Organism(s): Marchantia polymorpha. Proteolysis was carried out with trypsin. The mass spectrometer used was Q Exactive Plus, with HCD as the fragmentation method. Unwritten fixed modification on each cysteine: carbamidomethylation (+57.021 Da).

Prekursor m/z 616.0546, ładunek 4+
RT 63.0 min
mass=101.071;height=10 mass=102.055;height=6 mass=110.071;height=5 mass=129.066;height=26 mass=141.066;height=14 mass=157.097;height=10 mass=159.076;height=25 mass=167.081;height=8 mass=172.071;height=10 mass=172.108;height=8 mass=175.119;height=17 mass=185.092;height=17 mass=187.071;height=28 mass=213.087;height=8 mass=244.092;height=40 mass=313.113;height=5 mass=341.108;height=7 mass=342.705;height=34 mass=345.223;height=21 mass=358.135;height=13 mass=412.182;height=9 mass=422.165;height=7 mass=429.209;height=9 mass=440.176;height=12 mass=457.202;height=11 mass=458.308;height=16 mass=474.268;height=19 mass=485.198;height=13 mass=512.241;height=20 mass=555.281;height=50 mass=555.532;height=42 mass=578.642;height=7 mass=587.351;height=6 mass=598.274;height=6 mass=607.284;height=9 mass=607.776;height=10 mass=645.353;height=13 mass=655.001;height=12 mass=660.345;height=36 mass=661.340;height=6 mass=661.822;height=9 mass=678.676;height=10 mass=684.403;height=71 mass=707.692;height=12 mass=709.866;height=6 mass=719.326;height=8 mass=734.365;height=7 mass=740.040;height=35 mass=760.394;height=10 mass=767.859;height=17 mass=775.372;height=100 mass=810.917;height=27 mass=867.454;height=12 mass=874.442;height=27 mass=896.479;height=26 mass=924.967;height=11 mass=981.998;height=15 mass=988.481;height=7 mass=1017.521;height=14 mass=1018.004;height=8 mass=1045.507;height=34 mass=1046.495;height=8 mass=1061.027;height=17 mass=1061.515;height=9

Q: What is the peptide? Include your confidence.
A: AGDPSANDLTTEHQKPDPEGLLR, probability 99%

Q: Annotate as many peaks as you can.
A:
101.071,a2
102.055,immonium E
110.071,immonium H
129.066,b2
141.066,int SA-H2O
157.097,int PS-CO
159.076,int SA
167.081,int PS-H2O
175.119,y1
185.092,int PS
187.071,int EG
213.087,int DP
244.092,b3
342.705,y6++
458.308,y4
485.198,int PSAND
555.281,y20++++
555.532,y20++++ 13C
578.642,y15+++
587.351,y5
645.353,y11++
655.001,y17+++
678.676,y18+++
684.403,y6
707.692,y19+++
709.866,y12++
719.326,b14++
740.040,y20+++
760.394,y13++
810.917,y14++
867.454,y15++
896.479,y8
924.967,y16++
981.998,y17++
1017.521,y18++
1061.027,y19++